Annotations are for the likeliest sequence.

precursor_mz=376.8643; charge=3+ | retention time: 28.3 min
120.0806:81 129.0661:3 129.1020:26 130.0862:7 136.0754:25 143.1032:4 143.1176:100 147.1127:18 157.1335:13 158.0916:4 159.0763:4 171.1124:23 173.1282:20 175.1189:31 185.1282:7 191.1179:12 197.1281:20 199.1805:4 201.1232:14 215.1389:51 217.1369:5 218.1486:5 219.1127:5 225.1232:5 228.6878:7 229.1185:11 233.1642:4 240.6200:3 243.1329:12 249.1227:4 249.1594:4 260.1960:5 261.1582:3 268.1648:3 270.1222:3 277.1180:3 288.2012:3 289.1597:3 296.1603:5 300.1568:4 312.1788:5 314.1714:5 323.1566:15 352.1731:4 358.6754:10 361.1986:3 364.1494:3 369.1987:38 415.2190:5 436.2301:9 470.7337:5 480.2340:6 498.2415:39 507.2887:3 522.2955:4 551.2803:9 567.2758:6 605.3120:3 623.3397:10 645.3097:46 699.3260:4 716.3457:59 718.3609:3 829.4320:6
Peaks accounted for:
175.1189 y1 +R
312.1788 y2 +H
369.1987 y3 +G
498.2415 y4 +E
645.3097 y5 +F
323.1566 y5++
716.3457 y6 +A
358.6754 y6++
829.4320 y7 +L
415.2190 y7++
171.1124 b2 +AV
300.1568 b3 +E
158.0916 y1-NH3
352.1731 y3-NH3
480.2340 y4-H2O
240.6200 y4-H2O++
699.3260 y6-NH3
470.7337 y8-H2O++
143.1176 a2
157.1335 int. LA-CO
185.1282 int. LA
191.1179 int. AF-CO
201.1232 int. VE-CO
215.1389 int. EL-CO
219.1127 int. AF
225.1232 int. EL-H2O
229.1185 int. VE
243.1329 int. EL
249.1227 int. FE-CO
277.1180 int. FE
296.1603 int. ELA-H2O
314.1714 int. ELA
120.0806 immonium F
Best match: AVELAFEGHR, 0.99
Formula: C50H77N15O15
Calculated mass: 1127.5724 Da
Precursor mass error: -1.1 ppm
Measured neutral mass: 1127.571 Da
Order not fixed by the main ion series: A1-V2

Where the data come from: Enzyme: trypsin. Note that the data were acquired on Q Exactive HF with HCD fragmentation.